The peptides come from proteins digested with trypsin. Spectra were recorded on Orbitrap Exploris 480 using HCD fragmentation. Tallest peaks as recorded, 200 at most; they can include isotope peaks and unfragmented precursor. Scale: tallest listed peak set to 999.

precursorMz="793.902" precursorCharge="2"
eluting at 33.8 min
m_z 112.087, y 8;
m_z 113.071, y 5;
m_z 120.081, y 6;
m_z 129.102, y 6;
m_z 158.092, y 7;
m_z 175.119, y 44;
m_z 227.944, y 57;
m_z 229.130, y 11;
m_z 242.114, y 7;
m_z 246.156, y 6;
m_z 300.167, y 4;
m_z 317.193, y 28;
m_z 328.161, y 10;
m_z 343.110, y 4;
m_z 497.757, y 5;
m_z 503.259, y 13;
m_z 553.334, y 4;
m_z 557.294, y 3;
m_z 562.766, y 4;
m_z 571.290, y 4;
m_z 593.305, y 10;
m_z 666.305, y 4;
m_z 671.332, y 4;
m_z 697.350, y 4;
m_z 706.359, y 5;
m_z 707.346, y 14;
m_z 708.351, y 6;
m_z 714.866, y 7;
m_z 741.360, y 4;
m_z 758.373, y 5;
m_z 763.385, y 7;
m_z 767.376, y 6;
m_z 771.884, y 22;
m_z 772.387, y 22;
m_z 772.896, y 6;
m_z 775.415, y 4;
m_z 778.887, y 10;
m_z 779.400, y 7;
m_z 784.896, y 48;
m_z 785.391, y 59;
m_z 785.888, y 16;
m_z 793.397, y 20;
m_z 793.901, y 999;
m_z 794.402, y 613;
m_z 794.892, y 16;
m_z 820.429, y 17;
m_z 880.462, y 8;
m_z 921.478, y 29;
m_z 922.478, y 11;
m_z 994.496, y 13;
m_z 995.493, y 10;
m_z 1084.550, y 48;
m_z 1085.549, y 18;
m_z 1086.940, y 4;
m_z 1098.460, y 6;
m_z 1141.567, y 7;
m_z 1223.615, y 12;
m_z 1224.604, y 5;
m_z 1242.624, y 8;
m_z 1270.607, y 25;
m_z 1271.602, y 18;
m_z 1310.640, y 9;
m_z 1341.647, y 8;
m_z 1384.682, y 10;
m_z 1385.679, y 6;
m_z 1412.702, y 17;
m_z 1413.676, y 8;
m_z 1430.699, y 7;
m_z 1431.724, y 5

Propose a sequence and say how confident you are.
1) ASTSRYTLNFEAAR	confident

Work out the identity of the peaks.
ion	m/z
immonium R-NH3	112.087
immonium F	120.081
y_1-NH3	158.092
y_1	175.119
y_2-NH3	229.130
b_3-H2O	242.114
y_2	246.156
y_3-NH3	300.167
y_3	317.193
b_9++	497.757
b_5	503.259
b_10-NH3++	562.766
b_10++	571.290
y_5	593.305
b_12++	671.332
y_12-NH3++	706.359
y_6	707.346
y_6 iso1	708.351
y_12++	714.866
y_13++	758.373
b_7	767.376
parent-H2O++	784.896
parent-NH3++	785.391
parent-NH3++ iso1	785.888
parent++	793.901
parent++ iso1	794.402
y_7	820.429
b_8	880.462
y_8	921.478
y_8 iso1	922.478
b_9	994.496
b_9 iso1	995.493
y_9	1084.550
y_9 iso1	1085.549
b_10	1141.567
y_10-NH3	1223.615
b_11	1270.607
b_11 iso1	1271.602
y_11-NH3	1310.640
b_12	1341.647
a_13	1384.682
a_13 iso1	1385.679
b_13	1412.702

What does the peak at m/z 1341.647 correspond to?
At m/z 1341.647: b_12, corresponding to the first 12 residues (ASTSRYTLNFEA), charge 1+.

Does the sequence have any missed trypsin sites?
Yes: after R5 (1 in all).

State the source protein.
Versican core protein (Vcan, A0AAX6SQT9, Heterocephalus glaber), residues 155 to 168 (shared; other genes: 1).

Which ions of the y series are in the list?
y1, y2, y3, y5, y6, y7, y8, y9, y12 and y13.